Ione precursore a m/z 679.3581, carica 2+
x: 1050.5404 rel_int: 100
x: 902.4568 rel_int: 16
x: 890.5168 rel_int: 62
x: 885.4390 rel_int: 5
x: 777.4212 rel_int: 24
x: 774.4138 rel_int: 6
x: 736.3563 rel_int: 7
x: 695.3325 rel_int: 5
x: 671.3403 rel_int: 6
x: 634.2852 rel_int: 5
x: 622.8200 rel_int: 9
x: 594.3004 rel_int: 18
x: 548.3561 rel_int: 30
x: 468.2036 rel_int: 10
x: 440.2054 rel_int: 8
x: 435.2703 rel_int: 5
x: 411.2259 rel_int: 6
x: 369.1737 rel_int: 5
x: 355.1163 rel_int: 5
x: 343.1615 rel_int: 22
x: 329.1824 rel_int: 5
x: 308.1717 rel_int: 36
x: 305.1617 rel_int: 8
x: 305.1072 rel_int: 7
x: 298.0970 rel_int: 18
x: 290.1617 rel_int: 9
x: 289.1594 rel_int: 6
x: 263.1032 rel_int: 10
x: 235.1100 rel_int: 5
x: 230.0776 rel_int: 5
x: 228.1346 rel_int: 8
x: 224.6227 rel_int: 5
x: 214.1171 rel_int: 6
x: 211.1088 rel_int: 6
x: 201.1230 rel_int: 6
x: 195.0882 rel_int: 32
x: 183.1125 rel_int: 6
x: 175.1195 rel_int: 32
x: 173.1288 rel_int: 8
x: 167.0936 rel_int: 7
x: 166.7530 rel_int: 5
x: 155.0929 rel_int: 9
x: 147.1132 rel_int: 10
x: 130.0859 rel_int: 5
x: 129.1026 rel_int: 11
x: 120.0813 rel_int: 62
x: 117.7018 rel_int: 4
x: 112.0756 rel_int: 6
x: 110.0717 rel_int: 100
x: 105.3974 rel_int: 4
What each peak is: {"y(1)": 175.1195, "y(3)": 435.2703, "y(4)": 548.3561, "y(6)": 777.4212, "y(7)": 890.5168, "y(8)": 1050.5404, "y(9)++": 594.3004, "y(10)++": 622.8200, "b(3)": 308.1717, "b(4)": 468.2036, "b(6)": 695.3325, "y(2)-NH3": 305.1617, "b(3)-H2O": 290.1617, "a(4)": 440.2054, "int. GH-CO": 167.0936, "int. GH": 195.0882, "int. LN": 228.1346, "int. ND": 230.0776, "int. HC[+57.0215]": 298.0970, "int. LND": 343.1615, "int. GHC[+57.0215]": 355.1163, "H immonium": 110.0717, "F immonium": 120.0813}
Leading candidate: IGHC[+57.0215]LNDLLFR, 0.99
Molecular formula: C60H96N18O16S; Monoisotopic mass: 1356.6972 Da; Mass error: +3.2 ppm; Matched intensity: 77%; Bonds covered: 9 of 10; From protein: ACT domain-containing protein (SMACR_08524, A0A8S8ZFD9); Position in protein: 99-109; Precursor neutral mass: 1356.702 Da; Order taken from the database: L9-F10

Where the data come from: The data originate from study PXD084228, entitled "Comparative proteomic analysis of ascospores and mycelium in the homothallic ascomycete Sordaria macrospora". The sample was sourced from Sordaria macrospora. Recorded for this sample: genotype: wild type; medium: SWG medium. Digestion: trypsin. Instrument: Q Exactive HF (fragmentation by HCD).